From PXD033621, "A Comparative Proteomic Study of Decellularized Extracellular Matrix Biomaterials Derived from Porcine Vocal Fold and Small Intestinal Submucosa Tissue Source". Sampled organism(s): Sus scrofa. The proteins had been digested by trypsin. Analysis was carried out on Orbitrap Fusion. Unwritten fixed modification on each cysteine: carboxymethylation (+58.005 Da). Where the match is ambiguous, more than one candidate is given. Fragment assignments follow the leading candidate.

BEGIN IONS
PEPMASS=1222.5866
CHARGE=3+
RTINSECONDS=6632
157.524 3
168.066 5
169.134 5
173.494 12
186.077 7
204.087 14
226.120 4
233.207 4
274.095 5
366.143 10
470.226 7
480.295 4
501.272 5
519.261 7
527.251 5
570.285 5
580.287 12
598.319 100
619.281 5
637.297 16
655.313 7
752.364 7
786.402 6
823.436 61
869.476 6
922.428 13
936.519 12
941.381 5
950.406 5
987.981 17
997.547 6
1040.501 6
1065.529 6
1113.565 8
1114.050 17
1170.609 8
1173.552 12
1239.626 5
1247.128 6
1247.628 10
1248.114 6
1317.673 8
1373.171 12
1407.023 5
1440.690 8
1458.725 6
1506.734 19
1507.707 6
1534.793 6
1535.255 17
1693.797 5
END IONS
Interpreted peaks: y_4 (501.27), y_5 +P (598.32), y_7 +PQ (823.44), y_8 +L (936.52), y_10 +SF (1170.61), y_11 +F (1317.67), y_15 (1693.80), y_18^2 +PPS (987.98), y_21^2 +PPG (1113.57), y_24^2 +PP[Oxidation]G (1247.13), b_8 (655.31), b_9 +P (752.36), b_11 +P[Oxidation]G (922.43), b_14 +PPG (1173.55), b_17 +PP[Oxidation]G (1440.69), b_8-18 (637.30), int(PQ) (226.12), int(PP[Oxidation]GPPG) (519.26), y_24^2 iso1 (1247.63)
Sequences that fit:
  TGDAGPVGPP[Oxidation]GPPGPP[Oxidation]GPPGPPSGGFDFSFLPQPPQEK, probability 30%
Neutral mass: 3664.738 Da